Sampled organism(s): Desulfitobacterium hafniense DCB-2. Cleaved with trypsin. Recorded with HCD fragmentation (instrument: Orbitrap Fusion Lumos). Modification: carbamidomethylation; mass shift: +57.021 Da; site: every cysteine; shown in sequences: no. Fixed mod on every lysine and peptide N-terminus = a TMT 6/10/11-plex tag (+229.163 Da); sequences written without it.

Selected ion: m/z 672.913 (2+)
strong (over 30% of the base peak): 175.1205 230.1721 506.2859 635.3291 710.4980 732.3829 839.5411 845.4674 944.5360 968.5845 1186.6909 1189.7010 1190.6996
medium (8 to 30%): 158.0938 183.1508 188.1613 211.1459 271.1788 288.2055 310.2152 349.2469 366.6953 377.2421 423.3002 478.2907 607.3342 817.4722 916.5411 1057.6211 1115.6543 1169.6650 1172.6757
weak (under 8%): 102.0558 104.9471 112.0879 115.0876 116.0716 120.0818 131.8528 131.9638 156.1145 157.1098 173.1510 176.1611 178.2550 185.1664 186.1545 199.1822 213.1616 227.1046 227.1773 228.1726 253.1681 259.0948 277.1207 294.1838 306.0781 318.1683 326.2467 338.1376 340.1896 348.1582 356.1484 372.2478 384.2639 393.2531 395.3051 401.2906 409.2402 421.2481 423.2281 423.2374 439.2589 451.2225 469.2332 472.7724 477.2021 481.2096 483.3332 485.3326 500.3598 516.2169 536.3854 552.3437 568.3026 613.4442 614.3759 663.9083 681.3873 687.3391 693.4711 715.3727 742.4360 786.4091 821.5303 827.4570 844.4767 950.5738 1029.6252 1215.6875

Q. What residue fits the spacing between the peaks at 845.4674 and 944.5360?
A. The match is valine (V): gap 99.0686, residue mass 99.0684.

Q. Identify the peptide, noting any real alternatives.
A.
#1 FEEPIVILR - secure, 99%

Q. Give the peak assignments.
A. 175.1205 y1, 288.2055 y2, 401.2906 y3, 500.3598 y4, 613.4442 y5, 710.4980 y6, 839.5411 y7, 968.5845 y8, 377.2421 b1, 506.2859 b2, 635.3291 b3, 732.3829 b4, 845.4674 b5, 944.5360 b6, 1057.6211 b7, 157.1098 y1-H2O, 158.0938 y1-NH3, 271.1788 y2-NH3, 384.2639 y3-NH3, 483.3332 y4-NH3, 693.4711 y6-NH3, 821.5303 y7-H2O, 950.5738 y8-H2O, 827.4570 b5-H2O, 349.2469 a1, 478.2907 a2, 607.3342 a3, 817.4722 a5, 916.5411 a6, 1029.6252 a7, 663.9083 prec-H2O²⁺, 183.1508 PI-CO internal, 185.1664 IV-CO internal, 199.1822 IL-CO internal, 211.1459 PI internal, 213.1616 IV internal, 227.1046 EP internal, 227.1773 IL internal, 259.0948 EE internal, 310.2152 PIV internal, 326.2467 IVI internal, 338.1376 EEP-H2O internal, 340.1896 EPI internal, 356.1484 EEP internal, 423.3002 PIVI internal, 439.2589 EPIV internal, 469.2332 EEPI internal, 536.3854 PIVIL internal, 102.0558 Imm-E, 112.0879 Imm-R-NH3, 120.0818 Imm-F, 230.1721 intact tag

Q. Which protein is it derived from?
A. Selenocysteine-specific elongation factor (Dhaf_4266, B8FUK1), residues 324 to 332.

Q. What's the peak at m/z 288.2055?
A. The peak at m/z 288.2055 is assigned to y2, which represents the last 2 residues (LR), charge 1+.

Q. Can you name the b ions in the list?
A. b1, b2, b3, b4, b5, b6 and b7.